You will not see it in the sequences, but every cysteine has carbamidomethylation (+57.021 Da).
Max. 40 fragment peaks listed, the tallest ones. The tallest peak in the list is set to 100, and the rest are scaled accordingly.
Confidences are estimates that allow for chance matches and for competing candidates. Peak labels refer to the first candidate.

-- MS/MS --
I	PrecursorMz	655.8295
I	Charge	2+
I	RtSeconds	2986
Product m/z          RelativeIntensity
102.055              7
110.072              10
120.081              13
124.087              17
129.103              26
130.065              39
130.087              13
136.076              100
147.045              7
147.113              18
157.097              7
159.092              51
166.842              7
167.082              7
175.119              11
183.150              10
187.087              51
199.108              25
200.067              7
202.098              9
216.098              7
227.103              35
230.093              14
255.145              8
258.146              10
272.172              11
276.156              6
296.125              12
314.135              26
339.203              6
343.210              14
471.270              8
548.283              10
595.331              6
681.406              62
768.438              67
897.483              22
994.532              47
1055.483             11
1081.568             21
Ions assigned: 102.055 [imm(E)], 159.092 [imm(W)], 175.119 [y1], 199.108 [int. PE-CO], 202.098 [a1], 227.103 [int. PE], 230.093 [b1], 255.145 [y2-NH3], 272.172 [y2], 296.125 [int. SPE-H2O], 314.135 [int. SPE], 339.203 [int. PLQ], 343.210 [y3], 471.270 [y4], 681.406 [y6], 768.438 [y7], 897.483 [y8], 994.532 [y9], 1081.568 [y10]
Top hit: (+43.01)-WSPESPLQAPR [0.99]
Modifications: carbamylation on the N-terminus
Monoisotopic mass: 1309.6415 Da
Mass error: +2.2 ppm
Explained intensity: 54%
From protein: Procollagen galactosyltransferase 1 (COLGALT1, Q8NBJ5)
Species: Homo sapiens
Order not fixed by the main ion series: P6-L7

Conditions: Sample from Homo sapiens. The sample: clinical group: histologically normal; time: adult; material: monocytes; extract: basic reversed-phase peptide fractionation; method: basic reversed-phase fractionation, LTQ Orbitrap Velos; fraction: 08. Protein cleavage by trypsin. Dissociation method: HCD.